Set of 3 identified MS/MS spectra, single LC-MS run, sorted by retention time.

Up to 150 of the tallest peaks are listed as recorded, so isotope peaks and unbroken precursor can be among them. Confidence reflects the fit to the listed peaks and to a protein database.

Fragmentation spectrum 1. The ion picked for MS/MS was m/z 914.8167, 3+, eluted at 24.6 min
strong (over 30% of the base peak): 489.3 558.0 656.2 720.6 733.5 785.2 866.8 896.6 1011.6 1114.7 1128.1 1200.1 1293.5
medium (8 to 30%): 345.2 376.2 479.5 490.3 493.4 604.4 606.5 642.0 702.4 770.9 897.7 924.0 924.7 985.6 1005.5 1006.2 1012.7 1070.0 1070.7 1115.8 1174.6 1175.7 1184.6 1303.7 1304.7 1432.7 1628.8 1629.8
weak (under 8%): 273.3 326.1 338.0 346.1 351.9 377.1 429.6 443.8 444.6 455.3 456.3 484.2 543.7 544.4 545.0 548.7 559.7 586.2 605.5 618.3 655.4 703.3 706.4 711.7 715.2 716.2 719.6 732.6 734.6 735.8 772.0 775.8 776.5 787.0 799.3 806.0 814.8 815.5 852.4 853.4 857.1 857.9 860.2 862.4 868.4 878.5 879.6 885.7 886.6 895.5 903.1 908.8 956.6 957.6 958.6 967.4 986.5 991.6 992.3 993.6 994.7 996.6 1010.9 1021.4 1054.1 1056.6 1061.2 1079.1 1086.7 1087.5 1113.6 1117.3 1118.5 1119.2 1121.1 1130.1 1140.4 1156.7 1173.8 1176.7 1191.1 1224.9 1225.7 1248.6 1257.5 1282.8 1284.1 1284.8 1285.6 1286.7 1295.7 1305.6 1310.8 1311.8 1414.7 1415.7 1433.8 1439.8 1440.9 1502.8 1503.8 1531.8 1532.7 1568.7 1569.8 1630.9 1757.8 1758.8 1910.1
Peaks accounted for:
y1: 376.2
y2: 489.3
y3: 604.4
y4: 733.5
y5: 896.6
y6: 1011.6
y7: 1174.6
y8: 1303.7
y9: 1432.7
y10: 1531.8
y11: 1628.8
y12: 1757.8
y16^2: 1200.1
b1: 345.2
b2: 702.4
b2^2: 351.9
b4: 886.6
b4^2: 443.8
b5: 985.6
b5^2: 493.4
b6: 1114.7
b6^2: 558.0
b7^2: 606.5
b8: 1310.8
b8^2: 656.2
b9: 1439.8
b9^2: 720.6
b10^2: 785.2
b11^2: 866.8
b12^2: 924.0
b13^2: 1005.5
b14^2: 1070.0
b16^2: 1184.6
y6-18: 993.6
y8-18: 1285.6
y11-18^2: 806.0
b13-18^2: 996.6
b15-18^2: 1118.5
a5: 957.6
a6: 1086.7
y1+i: 377.1
y2+i: 490.3
y3+i: 605.5
b2+i: 703.3
y4+i: 734.6
y5+i: 897.7
b5+i: 986.5
y6-18+i: 994.7
y6+i: 1012.7
b6+i: 1115.8
y7+i: 1175.7
y8-18+i: 1286.7
y8+i: 1304.7
b8+i: 1311.8
y9+i: 1433.8
b9+i: 1440.9
y10+i: 1532.7
y11+i: 1629.8
y12+i: 1758.8
Likeliest peptide: [+229.1629]-DK[+229.1629]PSVEPVEEYDYEDLK[+229.1629] (0.99)

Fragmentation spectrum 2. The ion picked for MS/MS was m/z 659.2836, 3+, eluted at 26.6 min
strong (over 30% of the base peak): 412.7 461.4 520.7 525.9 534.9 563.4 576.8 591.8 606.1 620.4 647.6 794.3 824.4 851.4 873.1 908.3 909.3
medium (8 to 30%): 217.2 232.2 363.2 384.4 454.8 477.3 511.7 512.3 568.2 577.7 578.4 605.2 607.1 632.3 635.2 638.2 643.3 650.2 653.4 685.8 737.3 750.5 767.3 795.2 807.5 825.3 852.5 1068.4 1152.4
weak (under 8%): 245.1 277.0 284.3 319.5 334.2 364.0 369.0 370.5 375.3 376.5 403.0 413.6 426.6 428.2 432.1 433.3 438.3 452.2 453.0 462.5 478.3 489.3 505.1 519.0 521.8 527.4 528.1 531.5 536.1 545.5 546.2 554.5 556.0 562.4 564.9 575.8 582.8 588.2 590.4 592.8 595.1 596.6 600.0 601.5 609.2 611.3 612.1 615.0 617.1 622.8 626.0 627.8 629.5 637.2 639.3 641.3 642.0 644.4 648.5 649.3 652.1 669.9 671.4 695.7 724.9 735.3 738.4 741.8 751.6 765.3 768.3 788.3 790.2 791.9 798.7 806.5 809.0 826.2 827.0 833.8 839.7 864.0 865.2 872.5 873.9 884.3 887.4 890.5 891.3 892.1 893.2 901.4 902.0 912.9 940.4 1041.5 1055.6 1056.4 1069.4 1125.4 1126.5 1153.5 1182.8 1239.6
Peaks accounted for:
y2: 232.2
y3: 363.2
y4: 477.3
y5: 606.1
y6: 737.3
y7: 794.3
y8: 851.4
y9: 908.3
y9^2: 454.8
y11: 1152.4
y11^2: 576.8
y12^2: 605.2
b4: 638.2
b5: 767.3
b5^2: 384.4
b6: 824.4
b7^2: 461.4
b8: 1068.4
b8^2: 534.9
b9: 1125.4
b9^2: 563.4
b10^2: 591.8
b11: 1239.6
b11^2: 620.4
b12^2: 685.8
b13^2: 750.5
b14^2: 807.5
b15^2: 873.1
b8-18^2: 525.9
parent-18^3: 653.4
y4+i: 478.3
y5+i: 607.1
b4+i: 639.3
y6+i: 738.4
b5+i: 768.3
y7+i: 795.2
b6+i: 825.3
y8+i: 852.5
y9+i: 909.3
b8+i: 1069.4
b9+i: 1126.5
y11+i: 1153.5
Likeliest peptide: [+229.1629]-M[+15.9949]GGM[+15.9949]EGPFGGGMENMGR (0.99)

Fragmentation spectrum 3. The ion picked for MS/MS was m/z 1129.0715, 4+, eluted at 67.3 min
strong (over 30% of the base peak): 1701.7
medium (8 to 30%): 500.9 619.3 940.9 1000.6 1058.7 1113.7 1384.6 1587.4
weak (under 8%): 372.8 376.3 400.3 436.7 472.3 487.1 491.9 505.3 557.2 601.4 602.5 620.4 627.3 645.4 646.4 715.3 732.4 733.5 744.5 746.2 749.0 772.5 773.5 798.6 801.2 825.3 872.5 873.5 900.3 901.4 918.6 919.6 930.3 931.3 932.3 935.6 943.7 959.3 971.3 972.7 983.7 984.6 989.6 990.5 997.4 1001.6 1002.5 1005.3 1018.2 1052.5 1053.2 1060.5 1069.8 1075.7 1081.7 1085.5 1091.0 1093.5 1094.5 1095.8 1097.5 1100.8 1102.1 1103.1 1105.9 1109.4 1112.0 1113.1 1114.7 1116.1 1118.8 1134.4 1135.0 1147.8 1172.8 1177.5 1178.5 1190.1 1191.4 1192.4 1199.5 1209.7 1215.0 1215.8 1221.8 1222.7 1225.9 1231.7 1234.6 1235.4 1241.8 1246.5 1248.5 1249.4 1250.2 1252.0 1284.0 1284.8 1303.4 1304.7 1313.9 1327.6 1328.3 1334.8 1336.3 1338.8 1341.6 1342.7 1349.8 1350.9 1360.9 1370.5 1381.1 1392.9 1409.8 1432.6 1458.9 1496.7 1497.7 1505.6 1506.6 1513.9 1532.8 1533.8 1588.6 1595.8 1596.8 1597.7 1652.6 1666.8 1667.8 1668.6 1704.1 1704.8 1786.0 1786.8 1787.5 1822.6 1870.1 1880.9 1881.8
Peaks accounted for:
y16^2: 935.6
y24^2: 1384.6
b5: 645.4
b6: 744.5
b7: 872.5
b8: 943.7
b9: 1000.6
b9^2: 500.9
b10: 1113.7
b5+i: 646.4
b7+i: 873.5
b9+i: 1001.6
b10+i: 1114.7
Likeliest peptide: [+229.1629]-AVSTGVQAGIPMPC[+57.0215]FTTALSFYDGYRHEMLPASLIQAQR (0.98)

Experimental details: Species sampled: Homo sapiens. Lysates reduced (TCEP), alkylated (iodoacetamide), SP3 on-bead Lys-C/trypsin digestion, TMT labelling, pooling, high-pH reversed-phase fractionation into 24 fractions; LC-MS/MS with FAIMS on Orbitrap Fusion. Experimental condition: material: cell line lysate. Proteins were proteolysed with trypsin. Fragmentation was carried out by CID, with Orbitrap Fusion as the instrument. Fragments were measured at unit resolution, so match them within 0.5 m/z.